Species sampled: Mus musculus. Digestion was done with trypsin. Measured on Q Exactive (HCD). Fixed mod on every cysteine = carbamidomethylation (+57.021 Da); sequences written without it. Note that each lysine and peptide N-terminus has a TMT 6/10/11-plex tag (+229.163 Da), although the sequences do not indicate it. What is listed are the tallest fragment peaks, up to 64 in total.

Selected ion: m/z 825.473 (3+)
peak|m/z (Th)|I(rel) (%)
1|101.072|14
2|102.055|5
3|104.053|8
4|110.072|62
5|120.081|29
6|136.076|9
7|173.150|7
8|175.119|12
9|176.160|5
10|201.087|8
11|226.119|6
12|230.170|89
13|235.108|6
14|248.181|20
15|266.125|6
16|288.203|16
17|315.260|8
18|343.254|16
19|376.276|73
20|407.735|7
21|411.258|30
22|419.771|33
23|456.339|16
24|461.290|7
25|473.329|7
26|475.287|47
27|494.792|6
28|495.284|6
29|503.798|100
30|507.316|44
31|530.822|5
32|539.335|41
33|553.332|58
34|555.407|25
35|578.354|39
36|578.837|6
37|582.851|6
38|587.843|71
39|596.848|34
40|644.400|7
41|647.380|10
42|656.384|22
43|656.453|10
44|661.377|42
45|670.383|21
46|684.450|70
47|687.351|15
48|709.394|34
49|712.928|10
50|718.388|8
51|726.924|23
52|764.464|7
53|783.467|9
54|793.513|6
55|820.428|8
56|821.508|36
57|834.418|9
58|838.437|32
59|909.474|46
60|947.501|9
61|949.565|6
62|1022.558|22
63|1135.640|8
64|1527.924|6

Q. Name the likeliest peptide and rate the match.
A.
#1 LLVEHQGVSFLLAEMAMK, 0.99

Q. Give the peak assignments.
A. 376.276 is y1 | 507.316 is y2 | 578.354 is y3 | 709.394 is y4 | 838.437 is y5 | 909.474 is y6 | 1022.558 is y7 | 1135.640 is y8 | 343.254 is b1 | 456.339 is b2 | 555.407 is b3 | 684.450 is b4 | 821.508 is b5 | 411.258 is b5^2 | 949.565 is b6 | 475.287 is b6^2 | 503.798 is b7^2 | 553.332 is b8^2 | 596.848 is b9^2 | 670.383 is b10^2 | 726.924 is b11^2 | 783.467 is b12^2 | 820.428 is y5-18 | 494.792 is b7-18^2 | 495.284 is b7-17^2 | 587.843 is b9-18^2 | 661.377 is b10-18^2 | 315.260 is a1 | 656.453 is a4 | 793.513 is a5 | 201.087 is int. AE | 235.108 is int. SF | 266.125 is int. HQ | 101.072 is imm. Q | 102.055 is imm. E | 104.053 is imm. M | 110.072 is imm. H | 120.081 is imm. F | 230.170 is whole tag

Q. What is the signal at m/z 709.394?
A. m/z 709.394 corresponds to y4, i.e. the last 4 residues (MAMK), charge 1+.

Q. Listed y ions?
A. y1, y2, y3, y4, y5, y6, y7 and y8.

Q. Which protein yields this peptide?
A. Medium-chain specific acyl-CoA dehydrogenase, mitochondrial (Acadm, P45952), residues 312 to 329.

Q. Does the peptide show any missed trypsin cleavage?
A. Zero missed sites.